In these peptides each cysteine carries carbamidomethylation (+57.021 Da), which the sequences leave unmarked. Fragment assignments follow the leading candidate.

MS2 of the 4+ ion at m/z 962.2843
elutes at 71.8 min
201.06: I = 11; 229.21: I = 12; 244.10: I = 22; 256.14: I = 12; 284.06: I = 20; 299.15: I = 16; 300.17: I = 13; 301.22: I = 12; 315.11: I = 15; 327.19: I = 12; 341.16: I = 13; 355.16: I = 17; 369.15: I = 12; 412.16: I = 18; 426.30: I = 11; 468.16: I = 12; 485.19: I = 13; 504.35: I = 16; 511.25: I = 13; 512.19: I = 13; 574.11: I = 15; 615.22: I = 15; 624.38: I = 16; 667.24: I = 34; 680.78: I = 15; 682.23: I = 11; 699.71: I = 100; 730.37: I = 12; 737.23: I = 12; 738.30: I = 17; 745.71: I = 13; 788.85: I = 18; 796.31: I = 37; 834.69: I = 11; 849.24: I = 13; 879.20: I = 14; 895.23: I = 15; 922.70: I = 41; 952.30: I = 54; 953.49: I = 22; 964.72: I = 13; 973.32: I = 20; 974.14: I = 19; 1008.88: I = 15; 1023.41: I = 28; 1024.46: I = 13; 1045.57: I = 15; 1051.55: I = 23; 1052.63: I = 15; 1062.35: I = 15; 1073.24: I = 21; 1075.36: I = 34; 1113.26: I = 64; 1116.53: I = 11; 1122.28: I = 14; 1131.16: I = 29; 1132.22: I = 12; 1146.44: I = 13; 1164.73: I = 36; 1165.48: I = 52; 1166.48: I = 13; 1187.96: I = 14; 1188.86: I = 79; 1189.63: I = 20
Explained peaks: 504.35 -> y4, 699.71 -> y12^2, 1008.88 -> y18^2, 1073.24 -> y19^2, 1075.36 -> y29^3, 1164.73 -> y32^3, 284.06 -> b3, 355.16 -> b4, 412.16 -> b5, 511.25 -> b6, 624.38 -> b7, 680.78 -> b14^2, 1045.57 -> b21^2, 1116.53 -> b12-H2O, 922.70 -> b10 or y16^2
Best candidate: VAIAGVIAARPDIIILDEATSMLDPIGREEVLETVR
Conf.: confident, 99%
Alternative assignments: none
Formula: C169H289N45O54S | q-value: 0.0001 | From protein: Energy-coupling factor transporter ATP-binding protein EcfA1 (ecfA, P40735)

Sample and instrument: The sample was prepared from Bacillus subtilis subsp. subtilis NCIB 3610 = ATCC 6051 = DSM 10. Recorded for this sample: strain: NCIB 3610; material: pellicle biofilm cells; time: 28 h. Digestion: trypsin. The data were collected using HCD fragmentation. Fragment m/z values are accurate only to about 0.5.